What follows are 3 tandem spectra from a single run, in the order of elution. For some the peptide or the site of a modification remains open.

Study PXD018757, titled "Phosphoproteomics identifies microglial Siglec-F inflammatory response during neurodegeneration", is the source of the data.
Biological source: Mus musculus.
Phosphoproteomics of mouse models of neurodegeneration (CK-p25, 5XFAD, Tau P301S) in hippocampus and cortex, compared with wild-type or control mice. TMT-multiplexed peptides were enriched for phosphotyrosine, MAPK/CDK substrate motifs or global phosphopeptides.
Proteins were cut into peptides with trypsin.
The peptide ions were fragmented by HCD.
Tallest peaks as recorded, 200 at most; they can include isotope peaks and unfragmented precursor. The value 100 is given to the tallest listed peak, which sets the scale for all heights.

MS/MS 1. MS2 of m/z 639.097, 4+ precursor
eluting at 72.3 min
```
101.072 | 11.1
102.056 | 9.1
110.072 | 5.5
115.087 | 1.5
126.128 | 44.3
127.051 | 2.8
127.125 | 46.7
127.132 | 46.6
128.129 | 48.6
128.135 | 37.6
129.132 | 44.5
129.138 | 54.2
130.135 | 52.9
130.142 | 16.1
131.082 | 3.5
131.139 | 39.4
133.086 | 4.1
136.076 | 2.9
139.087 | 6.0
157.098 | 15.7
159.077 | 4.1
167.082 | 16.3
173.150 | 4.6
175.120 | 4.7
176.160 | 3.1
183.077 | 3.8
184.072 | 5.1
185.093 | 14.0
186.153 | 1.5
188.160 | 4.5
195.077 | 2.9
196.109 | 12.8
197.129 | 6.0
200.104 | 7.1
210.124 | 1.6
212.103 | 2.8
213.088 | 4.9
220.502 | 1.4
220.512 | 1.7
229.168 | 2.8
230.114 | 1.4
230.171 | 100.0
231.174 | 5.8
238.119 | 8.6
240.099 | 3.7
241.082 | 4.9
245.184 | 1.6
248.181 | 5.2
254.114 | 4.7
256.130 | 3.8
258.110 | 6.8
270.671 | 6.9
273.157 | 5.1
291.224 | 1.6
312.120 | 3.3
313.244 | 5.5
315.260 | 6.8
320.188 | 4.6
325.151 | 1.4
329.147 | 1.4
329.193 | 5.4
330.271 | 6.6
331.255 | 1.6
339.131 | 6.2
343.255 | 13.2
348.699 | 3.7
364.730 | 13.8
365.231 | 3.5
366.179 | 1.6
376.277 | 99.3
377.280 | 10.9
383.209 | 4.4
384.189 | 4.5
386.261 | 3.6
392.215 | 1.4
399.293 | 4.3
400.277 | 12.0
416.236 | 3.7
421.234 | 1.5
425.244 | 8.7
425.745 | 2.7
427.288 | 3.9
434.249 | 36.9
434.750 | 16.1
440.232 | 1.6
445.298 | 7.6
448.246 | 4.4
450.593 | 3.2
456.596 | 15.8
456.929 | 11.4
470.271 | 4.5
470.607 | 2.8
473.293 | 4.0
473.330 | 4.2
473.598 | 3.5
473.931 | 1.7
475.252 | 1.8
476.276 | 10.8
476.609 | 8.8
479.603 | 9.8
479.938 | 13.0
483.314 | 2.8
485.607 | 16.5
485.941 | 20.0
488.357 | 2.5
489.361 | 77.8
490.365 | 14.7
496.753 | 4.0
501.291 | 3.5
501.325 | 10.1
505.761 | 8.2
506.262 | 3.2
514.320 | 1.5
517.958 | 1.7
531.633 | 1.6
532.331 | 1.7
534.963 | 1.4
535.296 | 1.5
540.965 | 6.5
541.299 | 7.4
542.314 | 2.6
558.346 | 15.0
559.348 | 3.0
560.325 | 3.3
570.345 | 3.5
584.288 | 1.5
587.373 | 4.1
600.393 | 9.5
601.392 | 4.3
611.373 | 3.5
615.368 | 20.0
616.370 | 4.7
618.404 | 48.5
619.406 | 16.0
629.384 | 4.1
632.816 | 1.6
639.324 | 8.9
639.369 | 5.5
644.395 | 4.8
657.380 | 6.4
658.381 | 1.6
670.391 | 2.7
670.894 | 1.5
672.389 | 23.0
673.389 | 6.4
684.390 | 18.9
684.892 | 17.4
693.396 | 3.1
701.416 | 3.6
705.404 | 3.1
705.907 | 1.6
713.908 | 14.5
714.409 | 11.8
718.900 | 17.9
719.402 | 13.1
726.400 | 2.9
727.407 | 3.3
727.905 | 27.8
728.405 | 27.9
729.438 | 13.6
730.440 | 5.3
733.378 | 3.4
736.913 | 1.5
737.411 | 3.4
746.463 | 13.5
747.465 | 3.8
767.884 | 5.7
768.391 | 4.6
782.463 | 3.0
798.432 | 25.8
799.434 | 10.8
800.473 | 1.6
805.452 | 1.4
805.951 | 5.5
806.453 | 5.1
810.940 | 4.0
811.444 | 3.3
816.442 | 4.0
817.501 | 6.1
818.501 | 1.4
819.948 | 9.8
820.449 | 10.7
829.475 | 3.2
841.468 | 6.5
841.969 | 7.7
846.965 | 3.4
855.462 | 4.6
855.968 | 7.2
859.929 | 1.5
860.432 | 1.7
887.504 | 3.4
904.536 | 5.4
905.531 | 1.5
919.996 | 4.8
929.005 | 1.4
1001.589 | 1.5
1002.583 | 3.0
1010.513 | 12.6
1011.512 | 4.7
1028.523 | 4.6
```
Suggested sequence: [TMT6plex]-LGTGGGGS[Phospho]PDK[TMT6plex]SPSAQELK[TMT6plex] [90%]; alternatively [TMT6plex]-LGTGGGGSPDK[TMT6plex]S[Phospho]PSAQELK[TMT6plex] [5%]
Calculated mass: 2552.3456 Da | Share of listed intensity explained: 71%
Peak assignments, assuming the first:
  101.072 immonium Q
  102.056 immonium E
  126.128 reporter
  127.125 reporter
  127.132 reporter
  128.129 reporter
  128.135 reporter
  129.132 reporter
  129.138 reporter
  130.135 reporter
  130.142 reporter
  131.082 internal-GT-CO
  131.139 reporter
  157.098 internal-SP-CO
  159.077 internal-GT
  167.082 internal-SP-H2O
  185.093 internal-SP
  200.104 internal-AQ
  213.088 internal-PD
  230.114 internal-QE-CO
  230.171 whole tag
  231.174 whole tag M+1
  238.119 internal-PSA-H2O
  240.099 internal-QE-H2O
  245.184 y2²⁺
  256.130 internal-PSA
  258.110 internal-QE
  315.260 a1
  329.147 internal-AQE
  343.255 b1
  364.730 y4-H2O²⁺
  365.231 y4-H2O²⁺ M+1
  376.277 y1
  377.280 y1 M+1
  384.189 internal-PSAQ
  400.277 b2
  427.288 internal-K[TMT6plex]S-H2O
  445.298 internal-K[TMT6plex]S
  473.293 internal-DK[TMT6plex]
  473.330 a3
  483.314 b3-H2O
  489.361 y2
  490.365 y2 M+1
  501.325 b3
  542.314 internal-DK[TMT6plex]S-H2O
  558.346 b4
  559.348 b4 M+1
  560.325 internal-DK[TMT6plex]S
  570.345 internal-PDK[TMT6plex]
  587.373 a5
  600.393 y3-H2O
  601.392 y3-H2O M+1
  615.368 b5
  616.370 b5 M+1
  618.404 y3
  619.406 y3 M+1
  629.384 internal-K[TMT6plex]SPS
  644.395 a6
  657.380 internal-PDK[TMT6plex]S
  658.381 internal-PDK[TMT6plex]S M+1
  672.389 b6
  673.389 b6 M+1
  684.390 b11-H3PO4²⁺
  684.892 b11-H3PO4²⁺ M+1
  727.905 b12-H3PO4²⁺
  728.405 b12-H3PO4²⁺ M+1
  729.438 y4-NH3
  730.440 y4-NH3 M+1
  733.378 b11²⁺
  746.463 y4
  747.465 y4 M+1
  767.884 b12-H2O²⁺
  768.391 b12-H2O²⁺ M+1
  798.432 b8-H3PO4
  799.434 b8-H3PO4 M+1
  800.473 y5-NH3
  817.501 y5
  818.501 y5 M+1
  819.948 b14-H3PO4²⁺
  820.449 b14-H3PO4²⁺ M+1
  829.475 y11²⁺
  841.468 internal-PDK[TMT6plex]SPS
  855.462 b15-H3PO4²⁺
  855.968 b15-H3PO4²⁺ M+1
  859.929 b14-H2O²⁺
  860.432 b14-H2O²⁺ M+1
  887.504 y6-NH3
  904.536 y6
  1001.589 y7
  1010.513 b10-H3PO4
  1011.512 b10-H3PO4 M+1

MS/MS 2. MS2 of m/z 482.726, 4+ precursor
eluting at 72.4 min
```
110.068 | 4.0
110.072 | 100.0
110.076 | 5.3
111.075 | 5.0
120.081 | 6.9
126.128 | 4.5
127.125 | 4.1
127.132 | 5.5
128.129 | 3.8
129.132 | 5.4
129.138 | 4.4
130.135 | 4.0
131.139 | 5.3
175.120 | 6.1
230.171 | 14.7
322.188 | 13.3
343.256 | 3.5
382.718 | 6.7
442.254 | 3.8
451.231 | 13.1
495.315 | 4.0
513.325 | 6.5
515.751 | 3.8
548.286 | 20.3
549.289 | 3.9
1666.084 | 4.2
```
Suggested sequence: [TMT6plex]-SSIHNFM[Oxidation]T[Phospho]HPEFR [40%]; alternatively [TMT6plex]-SS[Phospho]IHNFM[Oxidation]THPEFR [30%]; alternatively [TMT6plex]-S[Phospho]SIHNFM[Oxidation]THPEFR [20%]
Peak assignments, assuming the first:
  110.072 immonium H
  111.075 immonium H M+1
  120.081 immonium F
  126.128 reporter
  127.125 reporter
  127.132 reporter
  128.129 reporter
  129.132 reporter
  129.138 reporter
  130.135 reporter
  131.139 reporter
  175.120 y1
  230.171 whole tag
  322.188 y2
  451.231 y3
  548.286 y4
  549.289 y4 M+1

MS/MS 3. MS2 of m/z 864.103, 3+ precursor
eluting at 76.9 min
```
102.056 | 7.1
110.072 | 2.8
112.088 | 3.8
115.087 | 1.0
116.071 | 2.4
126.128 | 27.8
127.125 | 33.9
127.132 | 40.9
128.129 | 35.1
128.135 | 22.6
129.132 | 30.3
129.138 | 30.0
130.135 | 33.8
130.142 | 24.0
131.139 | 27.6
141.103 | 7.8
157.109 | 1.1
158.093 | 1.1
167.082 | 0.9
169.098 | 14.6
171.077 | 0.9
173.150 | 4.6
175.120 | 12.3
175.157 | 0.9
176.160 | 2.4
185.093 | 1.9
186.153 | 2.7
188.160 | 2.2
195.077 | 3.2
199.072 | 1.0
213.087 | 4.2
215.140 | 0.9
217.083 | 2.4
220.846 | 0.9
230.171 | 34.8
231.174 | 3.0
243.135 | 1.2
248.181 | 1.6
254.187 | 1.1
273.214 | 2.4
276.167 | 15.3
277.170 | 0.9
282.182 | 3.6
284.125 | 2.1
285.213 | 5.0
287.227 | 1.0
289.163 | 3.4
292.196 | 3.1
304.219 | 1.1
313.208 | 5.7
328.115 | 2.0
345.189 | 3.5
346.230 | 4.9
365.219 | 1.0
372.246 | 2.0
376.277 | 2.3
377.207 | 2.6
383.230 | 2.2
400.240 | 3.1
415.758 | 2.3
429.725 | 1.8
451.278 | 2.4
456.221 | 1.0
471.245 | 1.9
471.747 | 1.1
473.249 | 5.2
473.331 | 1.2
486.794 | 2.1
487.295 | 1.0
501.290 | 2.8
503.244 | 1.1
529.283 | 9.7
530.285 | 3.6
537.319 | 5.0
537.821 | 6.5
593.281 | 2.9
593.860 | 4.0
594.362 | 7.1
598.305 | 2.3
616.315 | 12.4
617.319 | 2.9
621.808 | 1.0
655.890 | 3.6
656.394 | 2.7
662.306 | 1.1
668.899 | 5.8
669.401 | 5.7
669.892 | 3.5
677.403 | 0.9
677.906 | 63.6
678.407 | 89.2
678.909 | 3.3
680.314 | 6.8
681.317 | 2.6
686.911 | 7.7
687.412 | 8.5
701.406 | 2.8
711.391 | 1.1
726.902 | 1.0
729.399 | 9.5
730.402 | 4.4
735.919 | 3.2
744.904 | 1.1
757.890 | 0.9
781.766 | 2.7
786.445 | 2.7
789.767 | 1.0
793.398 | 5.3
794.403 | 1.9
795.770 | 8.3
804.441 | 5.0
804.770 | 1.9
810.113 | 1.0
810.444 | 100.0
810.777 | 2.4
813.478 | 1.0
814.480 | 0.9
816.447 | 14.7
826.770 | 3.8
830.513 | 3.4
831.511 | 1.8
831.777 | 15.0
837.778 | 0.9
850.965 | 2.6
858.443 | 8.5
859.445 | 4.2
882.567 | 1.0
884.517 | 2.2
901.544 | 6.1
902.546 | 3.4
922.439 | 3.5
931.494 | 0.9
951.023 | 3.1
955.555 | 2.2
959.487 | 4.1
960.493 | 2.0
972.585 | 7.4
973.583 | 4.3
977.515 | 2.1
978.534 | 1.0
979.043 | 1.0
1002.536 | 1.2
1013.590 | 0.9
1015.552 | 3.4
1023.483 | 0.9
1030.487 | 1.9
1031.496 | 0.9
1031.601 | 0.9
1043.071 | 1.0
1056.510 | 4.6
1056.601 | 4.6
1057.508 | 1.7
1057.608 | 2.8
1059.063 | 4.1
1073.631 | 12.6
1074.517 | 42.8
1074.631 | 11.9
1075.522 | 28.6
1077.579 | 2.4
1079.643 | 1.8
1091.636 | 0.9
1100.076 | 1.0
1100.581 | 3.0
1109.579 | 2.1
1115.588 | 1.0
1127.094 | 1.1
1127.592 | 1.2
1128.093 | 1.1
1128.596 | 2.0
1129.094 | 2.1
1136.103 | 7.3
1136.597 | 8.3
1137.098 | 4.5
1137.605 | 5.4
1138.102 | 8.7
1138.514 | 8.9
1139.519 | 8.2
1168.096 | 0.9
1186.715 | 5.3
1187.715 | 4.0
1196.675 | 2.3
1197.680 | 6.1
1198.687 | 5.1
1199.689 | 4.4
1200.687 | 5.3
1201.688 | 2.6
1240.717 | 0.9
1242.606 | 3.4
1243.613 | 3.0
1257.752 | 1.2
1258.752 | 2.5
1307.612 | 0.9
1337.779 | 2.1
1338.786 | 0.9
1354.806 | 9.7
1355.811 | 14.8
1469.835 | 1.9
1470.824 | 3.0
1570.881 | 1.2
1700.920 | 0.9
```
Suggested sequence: [TMT6plex]-M[Oxidation]SESLETDPAITAAK[TMT6plex]QS[Phospho]TR [95%]; alternatively [TMT6plex]-M[Oxidation]SESLETDPAITAAK[TMT6plex]QST[Phospho]R [5%]
Calculated mass: 2589.2763 Da | Share of listed intensity explained: 65%
Peak assignments, assuming the first:
  102.056 immonium E
  112.088 immonium R-NH3
  126.128 reporter
  127.125 reporter
  127.132 reporter
  128.129 reporter
  128.135 reporter
  129.132 reporter
  129.138 reporter
  130.135 reporter
  130.142 reporter
  131.139 reporter
  157.109 y1-H2O
  158.093 y1-NH3
  175.120 y1
  230.171 whole tag
  231.174 whole tag M+1
  276.167 y2
  277.170 y2 M+1
  282.182 internal-PAI
  284.125 internal-DPA
  345.189 y3-H3PO4
  377.207 b1
  383.230 internal-PAIT
  400.240 b2-CH4SO
  415.758 y5-H3PO4²⁺
  451.278 y6-H3PO4²⁺
  473.249 y4-H3PO4
  486.794 y7-H3PO4²⁺
  487.295 y7-H3PO4²⁺ M+1
  529.283 b3-CH4SO
  530.285 b3-CH4SO M+1
  537.319 y8-H3PO4²⁺
  537.821 y8-H3PO4²⁺ M+1
  593.281 b3
  593.860 y9-H3PO4²⁺
  616.315 b4-CH4SO
  617.319 b4-CH4SO M+1
  662.306 b4-H2O
  677.906 y11-H3PO4²⁺
  678.407 y11-H3PO4²⁺ M+1
  678.909 y11-H3PO4²⁺ M+2
  680.314 b4
  681.317 b4 M+1
  729.399 b5-CH4SO
  730.402 b5-CH4SO M+1
  793.398 b5
  794.403 b5 M+1
  830.513 y5-H3PO4
  831.511 y5-H3PO4 M+1
  858.443 b6-CH4SO
  859.445 b6-CH4SO M+1
  901.544 y6-H3PO4
  902.546 y6-H3PO4 M+1
  922.439 b6
  959.487 b7-CH4SO
  960.493 b7-CH4SO M+1
  972.585 y7-H3PO4
  973.583 y7-H3PO4 M+1
  1023.483 b7
  1073.631 y8-H3PO4
  1074.517 b8-CH4SO
  1074.631 y8-H3PO4 M+1
  1075.522 b8-CH4SO M+1
  1138.514 b8
  1139.519 b8 M+1
  1186.715 y9-H3PO4
  1187.715 y9-H3PO4 M+1
  1242.606 b10-CH4SO
  1243.613 b10-CH4SO M+1
  1257.752 y10-H3PO4
  1354.806 y11-H3PO4
  1355.811 y11-H3PO4 M+1
  1469.835 y12-H3PO4
  1570.881 y13-H3PO4